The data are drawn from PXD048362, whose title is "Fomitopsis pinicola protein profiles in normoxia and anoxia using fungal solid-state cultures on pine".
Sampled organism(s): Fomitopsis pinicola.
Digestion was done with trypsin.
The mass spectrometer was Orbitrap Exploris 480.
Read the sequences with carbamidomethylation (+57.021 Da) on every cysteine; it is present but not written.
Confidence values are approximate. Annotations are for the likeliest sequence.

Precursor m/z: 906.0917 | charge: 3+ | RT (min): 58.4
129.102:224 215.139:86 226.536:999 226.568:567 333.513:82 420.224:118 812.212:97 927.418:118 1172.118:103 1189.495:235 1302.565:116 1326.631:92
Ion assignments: 420.22 [y3], 927.42 [y7], 1189.50 [y9], 1302.57 [y10], 215.14 [b2], 129.10 [y1-H2O]
ID: LTEEQKQEDGQKLFDFCAECLK (confidence 0.60) / none of these (confidence 0.40)
Observed mass: 2715.253 Da